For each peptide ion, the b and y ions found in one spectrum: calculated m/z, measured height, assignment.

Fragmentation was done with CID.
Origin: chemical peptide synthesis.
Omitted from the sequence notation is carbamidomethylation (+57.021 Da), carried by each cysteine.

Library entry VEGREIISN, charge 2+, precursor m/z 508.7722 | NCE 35
220.093	330	y2
229.118	80	b2
286.140	20	b3
333.177	110	y3
342.687	30	b6 2+
394.717	20	y7 2+
399.229	80	b7 2+
442.241	370	b4
446.261	20	y4
459.238	50	y8 2+
571.283	20	b5
575.304	30	y5
684.367	350	b6
788.426	260	y7
797.452	999	b7
884.484	360	b8
917.469	20	y8

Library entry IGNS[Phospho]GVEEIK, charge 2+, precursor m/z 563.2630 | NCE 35
171.113	90	b2
260.197	759	y2
285.156	180	b3
309.179	60	y5 2+
337.690	20	y6 2+
389.239	430	y3
421.189	50	y7 2+
452.154	140	b4
478.210	340	y8 2+
506.721	420	y9 2+
509.176	60	b5
518.282	999	y4
608.244	120	b6
617.350	220	y5
674.372	959	y6
737.287	170	b7
841.370	200	y7
866.329	480	b8
955.413	150	y8
979.413	340	b9
1012.435	549	y9

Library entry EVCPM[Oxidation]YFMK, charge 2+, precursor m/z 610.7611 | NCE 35
229.118	20	b2
278.153	50	y2
389.149	50	b3
416.690	160	y6 2+
425.222	130	y3
496.706	539	y7 2+
546.240	20	y8 2+
588.285	180	y4
735.320	20	y5
832.373	999	y6
992.404	140	y7
1074.409	20	b8

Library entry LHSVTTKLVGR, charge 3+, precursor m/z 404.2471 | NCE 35
166.108	30	y3 2+
222.650	90	y4 2+
232.140	60	y2
251.150	370	b2
286.698	30	y5 2+
320.177	10	b6 2+
331.209	170	y3
338.182	10	b3
384.224	10	b7 2+
387.745	60	y7 2+
437.251	50	b4
440.766	50	b8 2+
444.293	240	y4
480.795	999	y9 2+
490.300	20	b9 2+
538.298	10	b5
549.325	200	y10 2+
572.388	20	y5
639.346	50	b6
673.436	10	y6
767.441	30	b7
774.483	10	y7

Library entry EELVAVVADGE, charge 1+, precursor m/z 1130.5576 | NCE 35
372.177	50	b3
391.146	10	y4
471.245	50	b4
490.214	70	y5
542.282	260	b5
589.283	170	y6
641.350	999	b6
660.320	210	y7
740.419	909	b7
759.388	70	y8
811.456	569	b8
872.472	70	y9
926.483	899	b9
983.504	789	b10
1001.515	50	y10

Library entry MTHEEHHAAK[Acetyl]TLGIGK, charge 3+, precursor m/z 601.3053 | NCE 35
185.581	69	b3 2+
204.134	103	y2
233.095	34	b2
314.623	34	b5 2+
317.218	241	y3
370.154	172	b3
374.240	241	y4
379.742	34	y7 2+
383.153	69	b6 2+
415.261	103	y8 2+
450.779	138	y9 2+
451.682	276	b7 2+
487.324	723	y5
499.197	276	b4
519.309	689	y10 2+
522.719	207	b9 2+
588.372	999	y6
607.772	103	b10 2+
628.240	276	b5
652.359	207	y12 2+
658.296	172	b11 2+
714.838	172	b12 2+
716.881	379	y13 2+
743.349	620	b13 2+
758.477	276	y7
765.298	310	b6
785.410	930	y14 2+
799.891	172	b14 2+
828.402	276	b15 2+
829.514	551	y8
835.934	482	y15 2+
900.551	379	y9
902.357	207	b7
973.394	69	b8
1037.610	69	y10

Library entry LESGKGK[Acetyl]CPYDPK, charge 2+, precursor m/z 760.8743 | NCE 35
244.166	190	y2
387.187	10	b4
515.282	20	b5
572.304	20	b6
596.295	20	y10 2+
619.309	40	y5
639.811	70	y11 2+
704.332	10	y12 2+
742.409	120	b7
779.339	20	y6
902.440	40	b8
1006.466	60	y8
1277.583	999	b11
1278.615	380	y11

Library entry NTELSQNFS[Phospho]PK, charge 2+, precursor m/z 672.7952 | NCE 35
216.098	200	b2
244.166	100	y2
345.140	200	b3
400.671	20	y6 2+
411.164	450	y3
444.187	160	y7 2+
458.225	290	b4
500.729	60	y8 2+
545.257	140	b5
558.232	210	y4
565.250	130	y9 2+
615.774	370	y10 2+
787.358	50	b7
800.334	110	y6
887.366	999	y7
934.427	210	b8
1000.450	669	y8
1101.425	20	b9
1129.493	290	y9
1198.478	10	b10

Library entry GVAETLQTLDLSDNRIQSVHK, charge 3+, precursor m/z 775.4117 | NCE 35
284.172	20	y2
357.177	40	b4
458.225	40	b5
491.283	50	y8 2+
548.797	30	y9 2+
571.309	90	b6
592.313	70	y10 2+
598.331	20	y5
648.855	150	y11 2+
699.367	110	b7
706.368	230	y12 2+
711.415	90	y6
762.910	300	y13 2+
800.415	30	b8
813.434	470	y14 2+
863.952	20	b16 2+
867.516	10	y7
877.463	789	y15 2+
913.499	40	b9
934.005	330	y16 2+
971.497	20	b18 2+
981.559	20	y8
984.529	999	y17 2+
1028.526	30	b10
1049.050	519	y18 2+
1084.569	969	y19 2+
1089.561	40	b20 2+
1096.586	10	y9
1141.610	10	b11
1296.702	10	y11

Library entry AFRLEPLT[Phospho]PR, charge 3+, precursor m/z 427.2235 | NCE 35
175.119	30	y1
219.113	40	b2
227.096	20	y3 2+
244.653	20	b4 2+
272.172	170	y2
283.639	30	y4 2+
309.174	390	b5 2+
332.165	999	y5 2+
357.700	110	b6 2+
375.214	50	b3
396.686	40	y6 2+
414.242	130	b7 2+
453.186	90	y3
488.298	40	b4
504.749	40	b8 2+
531.279	140	y8 2+
566.270	70	y4
604.813	50	y9 2+
617.341	360	b5
663.323	350	y5